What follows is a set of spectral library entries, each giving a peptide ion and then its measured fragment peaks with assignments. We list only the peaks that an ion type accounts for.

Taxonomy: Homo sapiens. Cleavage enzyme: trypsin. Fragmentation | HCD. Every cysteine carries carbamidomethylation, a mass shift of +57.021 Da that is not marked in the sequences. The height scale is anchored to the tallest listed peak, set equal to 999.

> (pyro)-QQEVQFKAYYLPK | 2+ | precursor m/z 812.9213
#1 129.102 157 = y1-H2O
#2 130.085 17 = y1-NH3
#3 136.076 160 = immonium Y
#4 147.113 119 = y1
#5 211.142 10 = internal LP
#6 212.103 14 = a2
#7 226.155 191 = y2-H2O
#8 227.138 13 = y2-NH3
#9 228.134 17 = internal VQ
#10 240.097 212 = b2
#11 244.165 999 = y2
#12 277.153 10 = internal YL
#13 341.146 27 = a3
#14 352.112 22 = b3-NH3
#15 357.176 17 = internal QEV
#16 357.248 101 = y3
#17 369.140 477 = b3
#18 398.170 49 = internal AYY
#19 440.214 118 = a4
#20 450.196 15 = b4-H2O
#21 468.209 276 = b4
#22 485.234 17 = internal QEVQ
#23 511.256 59 = internal AYYL
#24 520.314 25 = y4
#25 579.317 23 = y9²⁺
#26 596.271 97 = b5
#27 628.851 105 = y10²⁺
#28 683.371 23 = y5
#29 743.339 123 = b6
#30 754.408 118 = y6
#31 804.396 22 = precursor-NH3²⁺
#32 882.512 98 = y7
#33 914.474 82 = a8
#34 924.460 48 = b8-H2O
#35 942.471 99 = b8
#36 1029.573 157 = y8
#37 1105.530 125 = b9
#38 1140.602 26 = y9-NH3
#39 1157.627 91 = y9
#40 1268.601 23 = b10
#41 1381.676 60 = b11
Match probability: 0.99

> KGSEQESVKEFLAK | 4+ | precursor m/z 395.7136
#1 102.055 159 = immonium E
#2 120.081 433 = immonium F
#3 129.102 999 = y1-H2O
#4 130.086 408 = y1-NH3
#5 147.112 436 = y1
#6 186.123 154 = b2
#7 200.138 75 = y2-H2O
#8 201.123 79 = y2-NH3
#9 218.149 321 = y2
#10 273.154 86 = b3
#11 331.233 124 = y3
#12 368.222 180 = y6²⁺
#13 384.186 78 = b4-H2O
#14 402.198 119 = b4
#15 417.758 72 = y7²⁺
#16 461.274 277 = y8²⁺
#17 516.785 123 = y9-H2O²⁺
#18 525.791 68 = y9²⁺
#19 607.345 112 = y5
#20 735.442 124 = y6
Match probability: 0.99